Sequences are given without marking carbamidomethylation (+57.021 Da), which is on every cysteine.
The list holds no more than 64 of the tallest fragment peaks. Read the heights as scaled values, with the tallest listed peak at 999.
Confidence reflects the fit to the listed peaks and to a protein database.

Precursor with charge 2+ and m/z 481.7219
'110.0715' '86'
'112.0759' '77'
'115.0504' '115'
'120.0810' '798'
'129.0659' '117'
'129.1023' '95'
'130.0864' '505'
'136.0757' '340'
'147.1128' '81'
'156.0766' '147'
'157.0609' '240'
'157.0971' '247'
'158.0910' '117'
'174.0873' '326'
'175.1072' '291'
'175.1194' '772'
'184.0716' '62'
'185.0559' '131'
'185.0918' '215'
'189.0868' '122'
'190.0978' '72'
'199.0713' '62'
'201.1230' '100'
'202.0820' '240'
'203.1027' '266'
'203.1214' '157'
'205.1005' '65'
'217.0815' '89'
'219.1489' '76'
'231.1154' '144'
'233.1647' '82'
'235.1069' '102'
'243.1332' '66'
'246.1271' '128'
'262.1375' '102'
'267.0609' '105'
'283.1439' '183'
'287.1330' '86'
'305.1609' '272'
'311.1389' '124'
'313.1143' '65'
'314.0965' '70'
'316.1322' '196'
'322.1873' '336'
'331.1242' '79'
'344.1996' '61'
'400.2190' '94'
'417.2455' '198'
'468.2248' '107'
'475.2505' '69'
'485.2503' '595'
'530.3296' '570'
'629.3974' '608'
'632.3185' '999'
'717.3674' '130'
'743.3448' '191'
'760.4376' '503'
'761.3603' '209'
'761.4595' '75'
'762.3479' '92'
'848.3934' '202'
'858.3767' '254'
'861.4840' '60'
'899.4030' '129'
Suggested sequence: NSEFYFR
Match probability: 99%
Precursor error: -0.1 ppm; Intensity explained: 49%; Bond coverage: 6 of 6; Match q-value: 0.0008
Peak identities:
| m/z | ion |
|---|---|
| 120.0810 | immonium F |
| 136.0757 | immonium Y |
| 158.0910 | y1-NH3 |
| 174.0873 | a2 |
| 175.1194 | y1 |
| 184.0716 | b2-H2O |
| 185.0559 | b2-NH3 |
| 189.0868 | SE-CO internal |
| 199.0713 | SE-H2O internal |
| 202.0820 | b2 |
| 217.0815 | SE internal |
| 283.1439 | FY-CO internal |
| 305.1609 | y2-NH3 |
| 311.1389 | FY internal |
| 313.1143 | b3-H2O |
| 314.0965 | b3-NH3 |
| 322.1873 | y2 |
| 331.1242 | b3 |
| 468.2248 | y3-NH3 |
| 485.2503 | y3 |
| 632.3185 | y4 |
| 743.3448 | y5-H2O |
| 761.3603 | y5 |
| 848.3934 | y6 |

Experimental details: Species listed for the study: Spodoptera frugiperda and Trichoplusia ni. Enzyme used for proteolysis: trypsin. Multiply charged fragments may be listed at their singly charged m/z, since the data were charge-deconvoluted.